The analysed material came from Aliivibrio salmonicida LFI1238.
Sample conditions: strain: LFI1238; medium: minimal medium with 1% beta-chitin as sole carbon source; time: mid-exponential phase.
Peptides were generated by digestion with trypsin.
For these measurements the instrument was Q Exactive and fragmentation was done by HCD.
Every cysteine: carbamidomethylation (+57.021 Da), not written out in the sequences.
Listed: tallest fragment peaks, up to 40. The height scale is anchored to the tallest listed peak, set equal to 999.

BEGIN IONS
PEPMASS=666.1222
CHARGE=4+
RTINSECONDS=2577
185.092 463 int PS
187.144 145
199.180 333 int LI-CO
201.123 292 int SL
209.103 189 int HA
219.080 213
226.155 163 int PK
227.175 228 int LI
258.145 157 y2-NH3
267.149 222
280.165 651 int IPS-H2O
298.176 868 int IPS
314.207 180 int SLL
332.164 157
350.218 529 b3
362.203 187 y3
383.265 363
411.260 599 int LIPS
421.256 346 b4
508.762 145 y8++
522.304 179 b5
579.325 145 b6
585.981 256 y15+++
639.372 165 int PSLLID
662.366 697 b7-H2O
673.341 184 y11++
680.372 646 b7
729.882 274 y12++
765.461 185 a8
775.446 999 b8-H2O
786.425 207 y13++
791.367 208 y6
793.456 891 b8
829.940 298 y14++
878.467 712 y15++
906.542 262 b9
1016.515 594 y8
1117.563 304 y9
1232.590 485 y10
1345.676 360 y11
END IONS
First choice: VLHATGTLIPSLLIDTPKEWNSQK
Chance of being right: 0.99
Chemical formula: C121H197N31O36; Error: +2.2 ppm; Matched intensity: 92%; Bond coverage: 16 of 23; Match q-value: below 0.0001; Protein's organism: Aliivibrio salmonicida; Residues the ladder does not order: V1-H3, P17-K18, E19-N21, S22-K24